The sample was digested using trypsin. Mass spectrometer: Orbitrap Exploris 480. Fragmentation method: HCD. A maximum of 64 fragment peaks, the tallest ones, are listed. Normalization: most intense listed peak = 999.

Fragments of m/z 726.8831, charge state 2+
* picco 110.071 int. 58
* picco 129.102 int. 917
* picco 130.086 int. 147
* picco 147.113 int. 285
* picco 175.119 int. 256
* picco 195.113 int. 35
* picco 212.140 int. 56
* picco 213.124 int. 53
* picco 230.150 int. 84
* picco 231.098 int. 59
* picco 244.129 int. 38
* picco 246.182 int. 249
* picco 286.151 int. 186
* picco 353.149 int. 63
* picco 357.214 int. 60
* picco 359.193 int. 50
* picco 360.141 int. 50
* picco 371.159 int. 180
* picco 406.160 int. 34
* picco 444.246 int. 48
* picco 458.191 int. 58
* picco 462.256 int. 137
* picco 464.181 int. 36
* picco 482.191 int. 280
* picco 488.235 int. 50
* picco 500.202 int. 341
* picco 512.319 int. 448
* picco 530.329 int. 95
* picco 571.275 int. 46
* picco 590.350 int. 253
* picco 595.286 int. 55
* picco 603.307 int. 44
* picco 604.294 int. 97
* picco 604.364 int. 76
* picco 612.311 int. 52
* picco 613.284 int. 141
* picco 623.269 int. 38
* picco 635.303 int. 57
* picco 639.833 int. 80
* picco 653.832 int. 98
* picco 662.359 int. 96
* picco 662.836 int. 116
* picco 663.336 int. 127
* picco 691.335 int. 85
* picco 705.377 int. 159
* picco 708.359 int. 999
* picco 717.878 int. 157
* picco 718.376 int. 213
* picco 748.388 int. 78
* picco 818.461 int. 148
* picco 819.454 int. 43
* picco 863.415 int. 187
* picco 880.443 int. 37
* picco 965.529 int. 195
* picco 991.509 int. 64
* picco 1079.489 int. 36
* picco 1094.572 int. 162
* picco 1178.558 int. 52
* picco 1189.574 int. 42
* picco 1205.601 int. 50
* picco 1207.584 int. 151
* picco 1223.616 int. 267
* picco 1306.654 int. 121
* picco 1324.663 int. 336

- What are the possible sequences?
  KTEEFLDKSEVK
Confidence: 99%

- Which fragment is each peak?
  129.10 [y(1)-18]; 130.09 [y(1)-17]; 147.11 [y(1)]; 212.14 [b(2)-18]; 213.12 [b(2)-17]; 230.15 [b(2)]; 231.10 [internal TE]; 244.13 [internal DK]; 246.18 [y(2)]; 357.21 [y(3)-18]; 359.19 [b(3)]; 360.14 [internal TEE]; 406.16 [internal EEF]; 444.25 [y(4)-18]; 462.26 [y(4)]; 488.24 [b(4)]; 590.35 [y(5)]; 595.29 [b(10)-18^2]; 603.31 [y(10)-18^2]; 604.29 [b(10)^2]; 612.31 [y(10)^2]; 635.30 [b(5)]; 653.83 [b(11)^2]; 662.84 [y(11)^2]; 663.34 [y(11)^2 M+1]; 705.38 [y(6)]; 717.88 [p-18^2]; 718.38 [p-17^2]; 748.39 [b(6)]; 818.46 [y(7)]; 863.42 [b(7)]; 965.53 [y(8)]; 991.51 [b(8)]; 1094.57 [y(9)]; 1189.57 [b(10)-18]; 1205.60 [y(10)-18]; 1207.58 [b(10)]; 1223.62 [y(10)]; 1306.65 [b(11)]; 1324.66 [y(11)]

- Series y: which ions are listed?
  y1, y2, y4, y5, y6, y7, y8, y9, y10 and y11.

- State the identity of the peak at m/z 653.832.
  Peak m/z 653.832 -> b(11)^2: the first 11 residues (KTEEFLDKSEV), charge 2+.

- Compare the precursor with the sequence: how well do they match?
  With a calculated m/z of 726.8827, the error comes to +0.6 ppm.

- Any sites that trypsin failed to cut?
  2, C-terminal to K1 and K8.